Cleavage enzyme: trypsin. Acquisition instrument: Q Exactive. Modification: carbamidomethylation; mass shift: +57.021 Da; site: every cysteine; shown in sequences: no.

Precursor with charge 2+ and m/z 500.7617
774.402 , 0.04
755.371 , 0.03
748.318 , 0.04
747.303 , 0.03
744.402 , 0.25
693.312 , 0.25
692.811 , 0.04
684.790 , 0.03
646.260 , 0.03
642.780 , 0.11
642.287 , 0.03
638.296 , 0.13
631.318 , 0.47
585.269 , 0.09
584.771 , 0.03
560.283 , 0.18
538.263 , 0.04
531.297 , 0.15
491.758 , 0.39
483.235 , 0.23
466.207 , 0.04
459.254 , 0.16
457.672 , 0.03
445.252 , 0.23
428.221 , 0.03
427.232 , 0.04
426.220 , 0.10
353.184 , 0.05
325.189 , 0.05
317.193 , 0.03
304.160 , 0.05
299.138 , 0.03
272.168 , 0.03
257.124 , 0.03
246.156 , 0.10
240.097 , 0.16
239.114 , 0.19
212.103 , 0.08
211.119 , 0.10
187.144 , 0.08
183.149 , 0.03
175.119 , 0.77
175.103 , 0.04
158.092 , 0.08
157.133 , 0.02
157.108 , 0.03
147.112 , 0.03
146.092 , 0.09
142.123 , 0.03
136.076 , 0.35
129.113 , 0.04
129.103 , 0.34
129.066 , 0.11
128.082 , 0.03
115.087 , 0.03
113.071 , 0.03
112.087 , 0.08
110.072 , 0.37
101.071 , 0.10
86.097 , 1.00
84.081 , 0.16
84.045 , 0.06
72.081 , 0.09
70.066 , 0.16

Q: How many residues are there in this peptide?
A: 9 residues in total.

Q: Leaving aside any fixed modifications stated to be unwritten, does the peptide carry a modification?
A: No.

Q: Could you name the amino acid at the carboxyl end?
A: The residue is arginine (R).

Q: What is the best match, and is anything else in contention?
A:
* QQIADQAAR	0.99

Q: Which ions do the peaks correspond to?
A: 84.045 = imm(Q-NH3), 86.097 = imm(L/I), 101.071 = a1+, 112.087 = imm(R-NH3), 129.113 = imm(R), 157.108 = y1-H2O+, 158.092 = y1-NH3+, 175.119 = y1+, 239.114 = b2-H2O+, 240.097 = b2-NH3+, 246.156 = y2+, 257.124 = b2+, 317.193 = y3+, 353.184 = b3-NH3+, 428.221 = y4-NH3+, 445.252 = y4+, 491.758 = precursor-H2O++, 538.263 = b5-H2O+, 560.283 = y5+, 631.318 = y6+, 744.402 = y7+, 755.371 = b7+